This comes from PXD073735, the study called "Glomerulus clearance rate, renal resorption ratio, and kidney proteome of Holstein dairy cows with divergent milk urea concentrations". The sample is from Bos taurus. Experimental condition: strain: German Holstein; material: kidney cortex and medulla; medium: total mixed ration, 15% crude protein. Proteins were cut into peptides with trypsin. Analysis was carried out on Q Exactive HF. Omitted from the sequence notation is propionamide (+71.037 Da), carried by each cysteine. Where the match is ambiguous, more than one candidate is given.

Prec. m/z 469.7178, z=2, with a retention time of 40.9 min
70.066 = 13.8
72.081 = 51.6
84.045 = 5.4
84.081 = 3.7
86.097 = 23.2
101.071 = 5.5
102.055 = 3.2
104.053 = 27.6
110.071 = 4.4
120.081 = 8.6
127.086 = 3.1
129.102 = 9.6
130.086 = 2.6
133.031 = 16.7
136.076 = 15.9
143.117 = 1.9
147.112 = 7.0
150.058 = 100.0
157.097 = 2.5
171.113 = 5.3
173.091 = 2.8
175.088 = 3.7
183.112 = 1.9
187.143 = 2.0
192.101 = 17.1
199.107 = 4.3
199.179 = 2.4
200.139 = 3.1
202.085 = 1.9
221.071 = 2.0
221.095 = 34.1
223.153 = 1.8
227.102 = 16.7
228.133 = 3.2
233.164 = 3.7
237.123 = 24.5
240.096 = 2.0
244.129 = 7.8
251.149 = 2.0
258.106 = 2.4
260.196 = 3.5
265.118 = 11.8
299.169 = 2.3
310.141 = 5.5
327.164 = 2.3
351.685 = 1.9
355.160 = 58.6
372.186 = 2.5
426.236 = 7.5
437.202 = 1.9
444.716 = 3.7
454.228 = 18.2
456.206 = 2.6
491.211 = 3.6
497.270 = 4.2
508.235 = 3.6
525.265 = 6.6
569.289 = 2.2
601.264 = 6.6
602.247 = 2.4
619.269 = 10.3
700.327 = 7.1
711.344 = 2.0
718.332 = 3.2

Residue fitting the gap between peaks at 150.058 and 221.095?
Delta = 71.037; match: alanine (A) (residue mass 71.037).

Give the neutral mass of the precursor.
The value is 937.421 Da, the product of (m/z − 1.00728) and 2.

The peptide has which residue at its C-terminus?
M (methionine).

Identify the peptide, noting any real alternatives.
YTPEQVAM - strong, 95%

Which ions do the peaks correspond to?
P immonium (70.07) | V immonium (72.08) | E-H2O immonium (84.05) | Q immonium (101.07) | E immonium (102.06) | M immonium (104.05) | Y immonium (136.08) | int(VA-CO) (143.12) | y1 (150.06) | int(VA) (171.11) | int(TP) (199.11) | int(QV-CO) (200.14) | y2 (221.10) | int(PE) (227.10) | int(QV) (228.13) | a2 (237.12) | int(EQ-H2O) (240.10) | int(EQ) (258.11) | b2 (265.12) | int(QVA) (299.17) | int(PEQ) (355.16) | int(PEQV) (454.23) | int(TPEQ) (456.21) | b4 (491.21) | int(PEQVA) (525.27) | b5-H2O (601.26) | b5-NH3 (602.25) | b5 (619.27) | b6-H2O (700.33) | b6 (718.33)

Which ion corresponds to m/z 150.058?
The ion at m/z 150.058 is y1, corresponding to the last residue (M), charge 1+.

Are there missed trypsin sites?
No missed sites.

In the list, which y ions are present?
y1 and y2.

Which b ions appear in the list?
b2, b4, b5 and b6.